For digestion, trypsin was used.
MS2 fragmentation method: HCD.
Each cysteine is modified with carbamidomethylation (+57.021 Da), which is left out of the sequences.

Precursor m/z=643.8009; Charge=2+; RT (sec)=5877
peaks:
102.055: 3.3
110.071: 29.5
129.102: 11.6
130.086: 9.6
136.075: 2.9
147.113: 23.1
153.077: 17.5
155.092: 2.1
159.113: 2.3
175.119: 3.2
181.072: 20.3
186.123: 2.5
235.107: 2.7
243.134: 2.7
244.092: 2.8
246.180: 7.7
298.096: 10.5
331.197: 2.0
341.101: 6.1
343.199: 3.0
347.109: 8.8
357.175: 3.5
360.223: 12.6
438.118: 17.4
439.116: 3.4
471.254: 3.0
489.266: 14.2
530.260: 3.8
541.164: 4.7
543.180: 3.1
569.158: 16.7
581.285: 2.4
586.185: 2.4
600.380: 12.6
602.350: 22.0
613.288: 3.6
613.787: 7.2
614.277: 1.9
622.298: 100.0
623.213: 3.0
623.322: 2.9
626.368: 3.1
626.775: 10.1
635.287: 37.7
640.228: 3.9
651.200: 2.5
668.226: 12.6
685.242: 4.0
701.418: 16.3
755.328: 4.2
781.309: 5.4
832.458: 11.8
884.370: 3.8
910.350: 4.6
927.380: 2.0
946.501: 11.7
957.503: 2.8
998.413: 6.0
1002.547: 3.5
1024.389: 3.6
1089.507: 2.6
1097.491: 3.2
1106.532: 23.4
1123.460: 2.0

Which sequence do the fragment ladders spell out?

The neutral mass of the precursor (m/z 643.8009, 2+) is 1285.587 Da.

y series from the C-terminal end, starting value H2O + H+ (19.018):
y1 147.113: +128.095 = K
y2 246.180: +99.067 = V
y3 360.223: +114.043 = N
y4 489.266: +129.043 = E
y5 602.350: +113.084 = L/I
y6 701.418: +99.068 = V
y7 832.458: +131.040 = M
y8 946.501: +114.043 = N
y9 1106.532: +160.031 = C(+57.02)
What remains between the final y ion and the whole peptide (MH+)? 180.06 = H with the terminal +43.01

b series, N-terminal end first, starting from the mass of a proton (1.007):
b1 181.072: +180.065 = H with the terminal +43.01
b2 341.101: +160.029 = C(+57.02)
b4 586.185: +245.084 = maybe M + N; order not shown
b? 927.380: +341.195 = a gap (residues unknown)
Subtract the last b ion from the whole peptide (MH+, less water): 341.20 = a gap (residues unknown)

The match is the peptide (carb)-HCNMVLENVK. Its calculated mass is 1285.591 Da. The ladders do not distinguish L from I.

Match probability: 99%
Peak labels: 147.113 [y1], 246.180 [y2], 360.223 [y3], 489.266 [y4], 602.350 [y5], 701.418 [y6], 832.458 [y7], 946.501 [y8], 1106.532 [y9], 181.072 [b1], 341.101 [b2], 586.185 [b4], 927.380 [b7], 129.102 [y1-H2O], 130.086 [y1-NH3], 343.199 [y3-NH3], 471.254 [y4-H2O], 1089.507 [y9-NH3], 438.118 [b3-NH3], 569.158 [b4-NH3], 668.226 [b5-NH3], 781.309 [b6-NH3], 910.350 [b7-NH3], 1024.389 [b8-NH3], 1123.460 [b9-NH3], 153.077 [a1], 635.287 [precursor-NH3++], 243.134 [internal LE], 244.092 [internal EN], 357.175 [internal LEN], 102.055 [imm. E], 110.071 [imm. H]